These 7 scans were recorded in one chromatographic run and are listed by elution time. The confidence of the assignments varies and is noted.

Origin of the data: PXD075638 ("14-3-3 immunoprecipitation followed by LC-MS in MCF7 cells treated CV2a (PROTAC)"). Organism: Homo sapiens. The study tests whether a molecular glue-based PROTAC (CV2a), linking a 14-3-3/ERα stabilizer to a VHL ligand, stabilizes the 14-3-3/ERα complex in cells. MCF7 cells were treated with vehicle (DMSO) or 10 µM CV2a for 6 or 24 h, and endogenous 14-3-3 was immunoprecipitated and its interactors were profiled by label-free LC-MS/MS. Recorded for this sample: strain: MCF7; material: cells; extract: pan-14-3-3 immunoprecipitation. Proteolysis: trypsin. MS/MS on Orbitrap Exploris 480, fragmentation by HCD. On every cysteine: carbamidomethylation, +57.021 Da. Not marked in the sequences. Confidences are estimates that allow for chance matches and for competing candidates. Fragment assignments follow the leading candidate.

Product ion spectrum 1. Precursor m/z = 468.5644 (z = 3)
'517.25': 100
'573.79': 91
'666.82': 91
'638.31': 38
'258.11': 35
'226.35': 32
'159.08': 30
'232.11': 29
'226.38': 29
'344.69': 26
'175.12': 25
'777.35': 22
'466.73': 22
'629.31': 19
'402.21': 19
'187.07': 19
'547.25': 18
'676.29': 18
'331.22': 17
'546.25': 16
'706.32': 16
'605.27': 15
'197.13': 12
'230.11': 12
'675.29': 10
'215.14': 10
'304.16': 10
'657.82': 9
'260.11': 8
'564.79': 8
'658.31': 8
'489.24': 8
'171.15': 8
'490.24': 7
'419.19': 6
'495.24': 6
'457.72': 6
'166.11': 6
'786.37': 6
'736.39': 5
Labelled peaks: 175.12 = y1, 547.25 = y4, 402.21 = y6^2, 495.24 = y7^2, 258.11 = b2, 786.37 = y6-NH3, 564.79 = y8-NH3^2, 629.31 = y9-NH3^2, 230.11 = a2
Suggested sequence: QERWQKEQDR selected as M+1
Probability: 0.75
Runners-up: QERWQ[Deamidated]KEQDR [0.15]

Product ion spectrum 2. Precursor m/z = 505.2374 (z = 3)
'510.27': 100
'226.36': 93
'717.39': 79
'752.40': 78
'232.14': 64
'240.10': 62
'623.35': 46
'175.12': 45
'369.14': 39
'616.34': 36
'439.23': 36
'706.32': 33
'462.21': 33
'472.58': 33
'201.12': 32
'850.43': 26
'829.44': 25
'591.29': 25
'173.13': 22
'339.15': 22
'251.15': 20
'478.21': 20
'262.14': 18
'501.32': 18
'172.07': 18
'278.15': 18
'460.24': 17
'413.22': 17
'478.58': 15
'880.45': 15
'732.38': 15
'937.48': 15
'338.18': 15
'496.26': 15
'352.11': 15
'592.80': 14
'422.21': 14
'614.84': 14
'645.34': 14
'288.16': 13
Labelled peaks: 175.12 = y1, 232.14 = y2, 478.21 = y4, 591.29 = y5, 706.32 = y6, 462.21 = b7^2, 339.15 = b5-H2O^2, 413.22 = b7-H3PO4^2, 592.80 = b10-H3PO4^2, 472.58 = precursor-H3PO4^3
Suggested sequence: RRS[Phospho]NTLDIMDGR
Probability: 0.60
Runners-up: RRSNT[Phospho]LDIMDGR [0.35]

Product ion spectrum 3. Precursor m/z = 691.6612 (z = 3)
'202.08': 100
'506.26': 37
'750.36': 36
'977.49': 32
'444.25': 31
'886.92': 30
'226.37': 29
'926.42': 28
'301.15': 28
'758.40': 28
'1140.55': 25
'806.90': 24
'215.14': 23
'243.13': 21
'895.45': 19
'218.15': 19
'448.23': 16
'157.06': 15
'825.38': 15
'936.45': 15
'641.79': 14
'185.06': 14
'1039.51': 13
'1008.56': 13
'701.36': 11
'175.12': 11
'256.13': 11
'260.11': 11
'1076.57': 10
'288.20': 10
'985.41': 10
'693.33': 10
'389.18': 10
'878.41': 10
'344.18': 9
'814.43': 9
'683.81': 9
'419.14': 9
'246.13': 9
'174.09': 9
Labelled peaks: 218.15 = y2, 444.25 = y4, 814.43 = y7, 977.49 = y8, 1076.57 = y9, 750.36 = y13^2, 806.90 = y14^2, 886.92 = y15^2, 936.45 = y16^2, 202.08 = b2, 301.15 = b3, 878.41 = y15-NH3^2, 185.06 = b2-NH3, 174.09 = a2, 215.14 = internal LE-CO, 243.13 = internal LE, 260.11 = internal VC
Suggested sequence: SNVCIN[Deamidated]GNHVYLEQPEAK
Probability: 0.80
Runners-up: SNVCINGN[Deamidated]HVYLEQPEAK [0.15]

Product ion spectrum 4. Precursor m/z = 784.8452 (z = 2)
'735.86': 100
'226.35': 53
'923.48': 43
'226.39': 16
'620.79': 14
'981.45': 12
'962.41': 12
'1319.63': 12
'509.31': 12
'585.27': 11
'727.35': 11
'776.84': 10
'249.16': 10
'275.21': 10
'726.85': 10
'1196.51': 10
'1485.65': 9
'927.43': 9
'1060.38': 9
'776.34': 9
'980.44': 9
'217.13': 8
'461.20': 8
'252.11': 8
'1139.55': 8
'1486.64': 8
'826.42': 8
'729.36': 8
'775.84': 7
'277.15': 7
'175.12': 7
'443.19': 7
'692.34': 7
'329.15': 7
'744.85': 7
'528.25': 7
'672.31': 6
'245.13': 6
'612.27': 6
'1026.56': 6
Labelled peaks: 275.21 = y2, 509.31 = y4, 1060.38 = b8, 962.41 = b8-H3PO4, 1196.51 = b10-H3PO4, 735.86 = precursor-H3PO4^2, 775.84 = precursor-H2O^2, 776.34 = precursor-NH3^2, 776.84 = precursor-NH3^2 iso1
Suggested sequence: RMS[Phospho]DEFVDSFKK
Probability: 0.40

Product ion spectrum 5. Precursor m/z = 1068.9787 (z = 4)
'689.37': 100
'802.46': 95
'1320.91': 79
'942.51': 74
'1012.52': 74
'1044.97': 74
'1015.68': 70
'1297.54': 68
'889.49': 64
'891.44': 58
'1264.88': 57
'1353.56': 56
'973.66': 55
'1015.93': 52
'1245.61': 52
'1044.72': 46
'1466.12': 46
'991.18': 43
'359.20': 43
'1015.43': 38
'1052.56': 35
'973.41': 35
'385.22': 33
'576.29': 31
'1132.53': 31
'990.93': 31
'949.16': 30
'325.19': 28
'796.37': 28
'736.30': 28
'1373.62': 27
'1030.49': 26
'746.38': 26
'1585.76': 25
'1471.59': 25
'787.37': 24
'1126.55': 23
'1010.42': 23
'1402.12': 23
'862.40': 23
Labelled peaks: 385.22 = y3, 1471.59 = y12, 736.30 = y12^2, 1466.12 = y25^2, 1264.88 = y34^3, 1320.91 = y36^3, 990.93 = y36^4, 1132.53 = b12, 1245.61 = b13, 991.18 = y36^4 iso1
Suggested sequence: SKPAPSESAGYGIPLKDGDEKTDEEAEGPY[Phospho]SDNEMLTHK
Probability: 0.35
Runners-up: SKPAPSESAGYGIPLKDGDEKTDEEAEGPYS[Phospho]DNEMLTHK [0.20]

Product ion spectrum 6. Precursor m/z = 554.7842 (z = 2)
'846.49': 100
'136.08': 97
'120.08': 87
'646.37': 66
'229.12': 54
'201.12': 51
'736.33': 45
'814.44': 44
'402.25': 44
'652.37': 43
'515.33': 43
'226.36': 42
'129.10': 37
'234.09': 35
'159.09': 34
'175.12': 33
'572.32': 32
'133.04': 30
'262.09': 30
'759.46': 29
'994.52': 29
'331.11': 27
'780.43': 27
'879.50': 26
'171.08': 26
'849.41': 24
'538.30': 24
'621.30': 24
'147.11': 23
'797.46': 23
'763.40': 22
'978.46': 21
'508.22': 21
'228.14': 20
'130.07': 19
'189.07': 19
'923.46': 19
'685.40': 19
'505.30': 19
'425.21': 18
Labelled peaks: 175.12 = y1, 402.25 = y4, 515.33 = y5, 646.37 = y6, 759.46 = y7, 846.49 = y8, 262.09 = b2, 331.11 = b3-H2O, 133.04 = a1, 234.09 = a2, 228.14 = internal GLG
Suggested sequence: CTSLMLGLGR selected as M+1
Probability: 0.90

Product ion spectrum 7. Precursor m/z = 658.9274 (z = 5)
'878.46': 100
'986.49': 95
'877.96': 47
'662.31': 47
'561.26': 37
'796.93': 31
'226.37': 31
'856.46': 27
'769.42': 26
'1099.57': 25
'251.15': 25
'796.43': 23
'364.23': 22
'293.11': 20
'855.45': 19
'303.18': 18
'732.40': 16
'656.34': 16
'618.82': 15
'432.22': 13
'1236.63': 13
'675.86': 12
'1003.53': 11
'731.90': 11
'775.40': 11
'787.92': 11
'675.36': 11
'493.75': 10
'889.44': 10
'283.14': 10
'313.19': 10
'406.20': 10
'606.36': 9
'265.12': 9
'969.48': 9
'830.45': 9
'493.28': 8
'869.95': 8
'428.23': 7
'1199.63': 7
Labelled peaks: 303.18 = y2, 432.22 = y3, 561.26 = y4, 662.31 = y5, 775.40 = y6, 889.44 = y7, 986.49 = y8, 493.75 = y8^2, 1099.57 = y9, 1236.63 = y10, 618.82 = y10^2, 675.36 = y11^2, 731.90 = y12^2, 796.43 = y13^2, 877.96 = y14^2, 251.15 = internal LH, 265.12 = internal YE-CO, 293.11 = internal YE, 364.23 = internal ILH, 406.20 = internal YEI, 493.28 = internal EILH, 675.86 = y11^2 iso1, 732.40 = y12^2 iso1, 796.93 = y13^2 iso1
Suggested sequence: ADNKFNKEQQN[Deamidated]AFYEILHLPNLTEEQR
Probability: 0.35
Runners-up: ADN[Deamidated]KFNKEQQNAFYEILHLPNLTEEQR [0.25]; ADNKFN[Deamidated]KEQQNAFYEILHLPNLTEEQR [0.20]; ADNKFNKEQQ[Deamidated]NAFYEILHLPNLTEEQR [0.05]